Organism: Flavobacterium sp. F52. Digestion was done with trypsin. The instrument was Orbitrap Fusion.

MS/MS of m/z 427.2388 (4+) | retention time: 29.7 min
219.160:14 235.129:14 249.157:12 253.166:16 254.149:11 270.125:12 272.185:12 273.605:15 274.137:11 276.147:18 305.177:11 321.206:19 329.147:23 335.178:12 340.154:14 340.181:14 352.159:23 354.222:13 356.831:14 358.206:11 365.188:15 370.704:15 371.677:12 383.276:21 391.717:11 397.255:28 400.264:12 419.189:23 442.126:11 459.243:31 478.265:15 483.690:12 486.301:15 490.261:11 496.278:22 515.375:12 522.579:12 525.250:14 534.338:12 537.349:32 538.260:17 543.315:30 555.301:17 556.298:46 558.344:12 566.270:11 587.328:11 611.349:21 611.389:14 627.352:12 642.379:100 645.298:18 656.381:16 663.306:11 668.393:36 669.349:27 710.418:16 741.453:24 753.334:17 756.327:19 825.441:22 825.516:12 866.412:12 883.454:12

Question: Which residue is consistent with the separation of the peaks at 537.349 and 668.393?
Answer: Observed 131.044, residue mass 131.040, matched to methionine (M).

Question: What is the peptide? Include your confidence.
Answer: LLRPGMNVDVDVHLK
Confidence in the match: confident, 99%

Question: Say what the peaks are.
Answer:
- b3+, 383.276
- b7++, 391.717
- y3+, 397.255
- b5+, 537.349
- y5+, 611.349
- b6+, 668.393
- y6+, 710.418
- y7+, 825.441

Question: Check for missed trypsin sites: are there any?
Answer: None present.